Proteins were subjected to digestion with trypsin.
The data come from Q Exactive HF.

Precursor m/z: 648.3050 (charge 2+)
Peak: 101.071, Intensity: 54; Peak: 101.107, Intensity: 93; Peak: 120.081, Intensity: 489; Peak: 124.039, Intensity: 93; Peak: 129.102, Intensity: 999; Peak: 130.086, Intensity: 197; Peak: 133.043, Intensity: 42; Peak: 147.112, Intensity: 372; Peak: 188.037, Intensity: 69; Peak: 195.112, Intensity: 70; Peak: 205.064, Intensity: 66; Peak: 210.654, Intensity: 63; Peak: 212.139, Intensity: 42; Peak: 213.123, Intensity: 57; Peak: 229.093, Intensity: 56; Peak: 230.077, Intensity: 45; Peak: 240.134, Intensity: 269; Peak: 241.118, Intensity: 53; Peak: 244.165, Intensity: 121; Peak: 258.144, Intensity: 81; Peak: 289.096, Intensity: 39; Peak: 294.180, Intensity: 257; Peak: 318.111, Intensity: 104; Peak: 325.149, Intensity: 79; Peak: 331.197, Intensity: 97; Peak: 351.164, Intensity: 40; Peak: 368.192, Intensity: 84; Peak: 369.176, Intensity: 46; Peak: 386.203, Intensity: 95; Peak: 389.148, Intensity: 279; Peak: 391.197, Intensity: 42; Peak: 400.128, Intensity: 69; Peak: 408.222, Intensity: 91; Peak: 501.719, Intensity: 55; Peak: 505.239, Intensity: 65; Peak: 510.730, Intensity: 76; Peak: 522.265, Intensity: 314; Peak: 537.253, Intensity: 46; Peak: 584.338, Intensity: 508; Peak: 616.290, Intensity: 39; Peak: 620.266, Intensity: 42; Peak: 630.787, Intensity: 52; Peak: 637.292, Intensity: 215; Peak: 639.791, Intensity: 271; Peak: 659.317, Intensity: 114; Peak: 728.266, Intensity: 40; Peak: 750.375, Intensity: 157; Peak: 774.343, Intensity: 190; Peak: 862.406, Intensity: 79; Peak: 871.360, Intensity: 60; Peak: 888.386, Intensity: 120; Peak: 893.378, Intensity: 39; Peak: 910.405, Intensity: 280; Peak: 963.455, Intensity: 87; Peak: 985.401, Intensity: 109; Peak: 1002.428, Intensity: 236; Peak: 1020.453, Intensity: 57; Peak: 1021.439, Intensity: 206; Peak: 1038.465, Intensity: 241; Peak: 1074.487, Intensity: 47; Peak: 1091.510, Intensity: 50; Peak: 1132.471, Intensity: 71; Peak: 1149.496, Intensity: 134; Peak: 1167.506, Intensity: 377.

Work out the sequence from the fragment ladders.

The 2+ precursor ion, m/z 648.3050, has neutral mass 1294.595 Da.

y series (read from the C-terminus; start 19.018, water plus a proton):
y1 147.112: +128.094 = K
y2 294.180: +147.068 = F
y3 408.222: +114.042 = N
y4 522.265: +114.043 = N
y5 637.292: +115.027 = D
y6 750.375: +113.083 = L/I
y7 910.405: +160.030 = C(+57.02)
y8 1038.465: +128.060 = Q
y9 1167.506: +129.041 = E
Subtract the last y ion from the whole peptide (MH+): 128.10 = K

Series: b; read from: N-terminus; start: a proton (1.007):
b2 258.144: +257.137 = a gap that fits E + K, or R + T (order open)
b3 386.203: +128.059 = Q
b5 659.317: +273.114 = a gap that fits C(+57.02) + L/I, or S + W (order open)
b6 774.343: +115.026 = D
b7 888.386: +114.043 = N
b8 1002.428: +114.042 = N
b9 1149.496: +147.068 = F
Gap between the last b ion and the whole peptide (MH+, less water): 128.10 = K

Match = KEQC(+57.02)LDNNFK, mass (calc.) = 1294.598 Da. Telling L from I takes more than these masses.

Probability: 99%
Annotated peaks: 101.07 -> immonium Q | 101.11 -> a1 | 120.08 -> immonium F | 129.10 -> y1-H2O | 130.09 -> y1-NH3 | 133.04 -> immonium C(cam) | 147.11 -> y1 | 229.09 -> internal NN | 230.08 -> internal DN | 240.13 -> b2-H2O | 241.12 -> b2-NH3 | 258.14 -> b2 | 289.10 -> internal QC(+57.02) | 294.18 -> y2 | 368.19 -> b3-H2O | 369.18 -> b3-NH3 | 386.20 -> b3 | 389.15 -> internal C(+57.02)LD | 391.20 -> y3-NH3 | 408.22 -> y3 | 501.72 -> b8^2 | 505.24 -> y4-NH3 | 510.73 -> y8-H2O^2 | 522.27 -> y4 | 620.27 -> y5-NH3 | 637.29 -> y5 | 639.79 -> precursor-NH3^2 | 659.32 -> b5 | 750.38 -> y6 | 774.34 -> b6 | 871.36 -> b7-NH3 | 888.39 -> b7 | 893.38 -> y7-NH3 | 910.41 -> y7 | 985.40 -> b8-NH3 | 1002.43 -> b8 | 1020.45 -> y8-H2O | 1021.44 -> y8-NH3 | 1038.47 -> y8 | 1132.47 -> b9-NH3 | 1149.50 -> b9 | 1167.51 -> y9